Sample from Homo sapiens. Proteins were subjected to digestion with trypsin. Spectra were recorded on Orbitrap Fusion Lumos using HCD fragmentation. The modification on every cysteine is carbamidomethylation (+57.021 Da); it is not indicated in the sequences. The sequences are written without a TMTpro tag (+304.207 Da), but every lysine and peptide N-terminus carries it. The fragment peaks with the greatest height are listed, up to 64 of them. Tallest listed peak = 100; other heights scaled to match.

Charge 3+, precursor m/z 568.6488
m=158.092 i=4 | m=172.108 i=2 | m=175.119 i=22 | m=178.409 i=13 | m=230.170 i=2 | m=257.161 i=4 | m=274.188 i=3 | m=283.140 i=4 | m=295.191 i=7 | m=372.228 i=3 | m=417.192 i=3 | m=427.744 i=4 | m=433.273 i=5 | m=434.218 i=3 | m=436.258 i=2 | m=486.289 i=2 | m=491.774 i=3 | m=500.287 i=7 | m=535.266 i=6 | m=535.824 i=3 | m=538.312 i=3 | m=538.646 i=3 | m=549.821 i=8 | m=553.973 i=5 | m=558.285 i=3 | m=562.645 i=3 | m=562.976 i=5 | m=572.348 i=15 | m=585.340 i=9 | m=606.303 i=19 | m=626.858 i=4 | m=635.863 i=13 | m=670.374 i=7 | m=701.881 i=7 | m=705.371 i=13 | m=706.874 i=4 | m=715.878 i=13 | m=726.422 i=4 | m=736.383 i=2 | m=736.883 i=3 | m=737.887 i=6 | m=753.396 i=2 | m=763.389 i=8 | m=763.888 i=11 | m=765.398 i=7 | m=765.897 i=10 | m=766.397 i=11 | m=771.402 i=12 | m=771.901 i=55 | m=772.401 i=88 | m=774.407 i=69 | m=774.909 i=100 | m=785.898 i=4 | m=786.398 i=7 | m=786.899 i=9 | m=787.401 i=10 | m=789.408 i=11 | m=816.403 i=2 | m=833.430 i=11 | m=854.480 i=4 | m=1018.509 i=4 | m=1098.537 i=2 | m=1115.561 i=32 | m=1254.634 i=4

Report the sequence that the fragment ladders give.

The precursor m/z of 568.6488 at charge 3+ translates to a neutral mass of 1702.925 Da.

Start at 19.018 (water plus a proton) and follow the y series from the C-terminus:
y1 175.119: +156.101 = R
y2 274.188: +99.069 = V
y3 434.218: +160.030 = C(+57.02)
y4 535.266: +101.048 = T
y5 606.303: +71.037 = A
y6 705.371: +99.068 = V
y7 833.430: +128.059 = Q
y9 1018.509: +185.079 = a gap consistent with A + N, or G + Q
y10 1115.561: +97.052 = P
From the last y ion to the intact peptide (MH+): 588.37 = a gap consistent with Q + R, after taking off the terminal +304.21

Sequence with mass gaps: {588.37}P{185.079}QVATCVR.

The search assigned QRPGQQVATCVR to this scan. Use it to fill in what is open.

[+304.2071]-QR accounts for the 588.37 gap (calc. 588.367).
GQ accounts for the 185.079 gap (calc. 185.080).
The peptide's calculated mass is 1702.922 Da.

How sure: 99%
Marked peaks:
158.09 → y1-NH3
175.12 → y1
257.16 → y2-NH3
274.19 → y2
283.14 → PGQ internal
295.19 → b2^2+
372.23 → b4^2+
417.19 → y3-NH3
427.74 → b5-NH3^2+
433.27 → b1
434.22 → y3
436.26 → b5^2+
491.77 → b6-NH3^2+
500.29 → b6^2+
535.27 → y4
549.82 → b7^2+
558.29 → y10^2+
562.65 → p-H2O^3+
562.98 → p-NH3^3+
572.35 → b2-NH3
585.34 → b8^2+
606.30 → y5
626.86 → b9-H2O^2+
635.86 → b9^2+
705.37 → y6
706.87 → b10-H2O^2+
715.88 → b10^2+
726.42 → b4-NH3
816.40 → y7-NH3
833.43 → y7
854.48 → b5-NH3
1018.51 → y9
1098.54 → y10-NH3
1115.56 → y10
1254.63 → y11-NH3